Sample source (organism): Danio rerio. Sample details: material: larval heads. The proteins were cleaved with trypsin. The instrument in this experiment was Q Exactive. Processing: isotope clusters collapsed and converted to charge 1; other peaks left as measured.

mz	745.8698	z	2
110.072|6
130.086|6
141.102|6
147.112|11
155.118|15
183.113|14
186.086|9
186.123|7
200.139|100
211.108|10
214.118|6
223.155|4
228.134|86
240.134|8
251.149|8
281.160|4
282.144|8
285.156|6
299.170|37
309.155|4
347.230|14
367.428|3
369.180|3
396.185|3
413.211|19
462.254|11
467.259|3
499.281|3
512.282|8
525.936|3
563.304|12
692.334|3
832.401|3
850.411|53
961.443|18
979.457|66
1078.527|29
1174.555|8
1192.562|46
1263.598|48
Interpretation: NLANVEGTETDSIK
Match confidence: 99%
Modifications: none
Chemical formula: C61H103N17O26
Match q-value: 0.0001
Source protein: Titin isoform X1 (ttn.1, A0AC58GHJ4)
Taxon: Danio rerio
Fragment assignments: {"147.112": "y(1)", "347.230": "y(3)", "462.254": "y(4)", "563.304": "y(5)", "692.334": "y(6)", "850.411": "y(8)", "979.457": "y(9)", "1078.527": "y(10)", "1192.562": "y(11)", "1263.598": "y(12)", "228.134": "b(2)", "299.170": "b(3)", "413.211": "b(4)", "512.282": "b(5)", "130.086": "y(1)-NH3", "832.401": "y(8)-H2O", "961.443": "y(9)-H2O", "1174.555": "y(11)-H2O", "211.108": "b(2)-NH3", "281.160": "b(3)-H2O", "282.144": "b(3)-NH3", "396.185": "b(4)-NH3", "200.139": "a(2)", "186.086": "int(AN)", "186.123": "int(NV-CO)", "214.118": "int(NV)", "285.156": "int(ANV)"}